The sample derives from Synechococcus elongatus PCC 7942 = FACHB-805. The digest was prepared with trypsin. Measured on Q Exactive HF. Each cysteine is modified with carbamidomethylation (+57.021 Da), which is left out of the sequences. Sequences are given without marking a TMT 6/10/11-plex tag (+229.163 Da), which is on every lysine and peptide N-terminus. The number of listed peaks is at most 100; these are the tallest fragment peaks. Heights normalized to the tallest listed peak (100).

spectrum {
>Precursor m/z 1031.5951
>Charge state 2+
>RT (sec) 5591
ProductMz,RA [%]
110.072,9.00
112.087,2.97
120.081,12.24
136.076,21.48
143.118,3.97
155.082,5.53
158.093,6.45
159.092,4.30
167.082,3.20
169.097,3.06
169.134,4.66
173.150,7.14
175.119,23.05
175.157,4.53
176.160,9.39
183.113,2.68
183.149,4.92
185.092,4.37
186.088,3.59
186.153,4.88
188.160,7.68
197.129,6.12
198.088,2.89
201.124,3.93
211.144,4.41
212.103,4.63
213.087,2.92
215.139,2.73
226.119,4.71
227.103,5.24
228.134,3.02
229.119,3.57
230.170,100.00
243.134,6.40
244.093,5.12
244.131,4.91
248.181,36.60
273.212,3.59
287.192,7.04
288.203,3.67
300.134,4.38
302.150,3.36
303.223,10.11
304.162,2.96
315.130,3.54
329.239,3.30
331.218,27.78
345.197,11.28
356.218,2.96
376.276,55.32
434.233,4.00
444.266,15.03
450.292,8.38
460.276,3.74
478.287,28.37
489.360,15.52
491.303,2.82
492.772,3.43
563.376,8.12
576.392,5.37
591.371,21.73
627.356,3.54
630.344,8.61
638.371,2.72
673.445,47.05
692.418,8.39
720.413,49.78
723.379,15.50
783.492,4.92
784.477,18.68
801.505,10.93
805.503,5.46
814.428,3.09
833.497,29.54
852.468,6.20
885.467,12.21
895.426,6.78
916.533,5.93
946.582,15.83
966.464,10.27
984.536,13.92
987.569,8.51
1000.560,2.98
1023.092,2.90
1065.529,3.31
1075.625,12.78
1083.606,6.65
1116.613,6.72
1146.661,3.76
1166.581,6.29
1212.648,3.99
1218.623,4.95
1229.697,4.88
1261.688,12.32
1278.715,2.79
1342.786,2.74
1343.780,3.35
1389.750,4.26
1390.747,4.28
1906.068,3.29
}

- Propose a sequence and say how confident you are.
  TFLELLEADQPSLK (confidence 0.99)

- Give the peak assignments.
  m/z 120.081: F immonium
m/z 167.082: PS-H2O internal
m/z 183.113: SL-H2O internal
m/z 185.092: PS internal
m/z 201.124: SL internal
m/z 215.139: LE-CO internal
m/z 226.119: QP internal
m/z 230.170: tag ion
m/z 243.134: LE internal
m/z 244.093: DQ internal
m/z 303.223: a1
m/z 315.130: ADQ internal
m/z 331.218: b1
m/z 356.218: LEL internal
m/z 376.276: y1
m/z 450.292: a2
m/z 460.276: b2-H2O
m/z 478.287: b2
m/z 489.360: y2
m/z 563.376: a3
m/z 576.392: y3
m/z 591.371: b3
m/z 673.445: y4
m/z 692.418: a4
m/z 720.413: b4
m/z 783.492: y5-H2O
m/z 784.477: y5-NH3
m/z 801.505: y5
m/z 805.503: a5
m/z 833.497: b5
m/z 916.533: y6
m/z 946.582: b6
m/z 987.569: y7
m/z 1023.092: precursor-NH3++
m/z 1075.625: b7
m/z 1116.613: y8
m/z 1146.661: b8
m/z 1229.697: y9
m/z 1261.688: b9
m/z 1342.786: y10
m/z 1343.780: y10 isotope
m/z 1389.750: b10
m/z 1390.747: b10 isotope

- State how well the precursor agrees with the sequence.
  The deviation from the calculated m/z of 1031.5955 is -0.3 ppm.

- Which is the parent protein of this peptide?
  Uncharacterized protein (Synpcc7942_0293, Q31RJ4), residues 91 to 104.

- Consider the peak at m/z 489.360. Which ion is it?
  m/z 489.360 is labelled y2, which refers to the last 2 residues (LK), charge 1+.